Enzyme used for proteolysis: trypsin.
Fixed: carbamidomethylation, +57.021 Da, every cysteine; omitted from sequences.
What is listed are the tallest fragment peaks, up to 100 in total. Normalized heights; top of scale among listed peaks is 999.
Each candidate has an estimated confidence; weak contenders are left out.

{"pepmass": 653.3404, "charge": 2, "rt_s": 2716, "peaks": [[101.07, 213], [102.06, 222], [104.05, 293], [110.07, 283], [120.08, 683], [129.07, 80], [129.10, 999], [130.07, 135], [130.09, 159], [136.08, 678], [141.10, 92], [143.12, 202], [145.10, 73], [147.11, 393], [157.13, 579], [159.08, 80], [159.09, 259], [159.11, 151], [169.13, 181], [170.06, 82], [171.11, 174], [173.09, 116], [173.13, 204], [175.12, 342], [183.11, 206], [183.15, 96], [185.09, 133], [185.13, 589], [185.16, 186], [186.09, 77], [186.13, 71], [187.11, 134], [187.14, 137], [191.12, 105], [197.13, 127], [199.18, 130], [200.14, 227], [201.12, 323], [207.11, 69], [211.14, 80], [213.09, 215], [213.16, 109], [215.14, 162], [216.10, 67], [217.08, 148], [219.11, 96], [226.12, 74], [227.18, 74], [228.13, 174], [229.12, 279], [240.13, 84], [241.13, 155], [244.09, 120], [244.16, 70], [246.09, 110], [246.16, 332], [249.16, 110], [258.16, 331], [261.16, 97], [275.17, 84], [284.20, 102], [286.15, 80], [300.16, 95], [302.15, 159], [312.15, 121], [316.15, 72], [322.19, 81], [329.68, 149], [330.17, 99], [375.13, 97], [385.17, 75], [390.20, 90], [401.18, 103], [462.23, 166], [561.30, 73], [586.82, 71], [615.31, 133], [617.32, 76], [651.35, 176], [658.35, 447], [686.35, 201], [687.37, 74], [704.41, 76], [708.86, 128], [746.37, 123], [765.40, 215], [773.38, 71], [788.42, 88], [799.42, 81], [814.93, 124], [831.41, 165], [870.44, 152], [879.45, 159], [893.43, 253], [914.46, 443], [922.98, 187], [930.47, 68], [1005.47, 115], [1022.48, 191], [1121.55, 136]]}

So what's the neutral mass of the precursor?
With 1.00728 as the proton mass, (m/z − 1.00728) × 2 = 1304.666 Da.

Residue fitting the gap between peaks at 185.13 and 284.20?
Here the gap is 99.07, a match for valine (V) with its residue mass of 99.07.

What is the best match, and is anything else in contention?
ALVEFENLDQK 0.99

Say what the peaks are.
mz,ion
147.11,y1
275.17,y2
390.20,y3
617.32,y5
746.37,y6
893.43,y7
1022.48,y8
1121.55,y9
185.13,b2
284.20,b3
129.10,y1-H2O
130.09,y1-NH3
157.13,a2
101.07,imm Q
102.06,imm E
120.08,imm F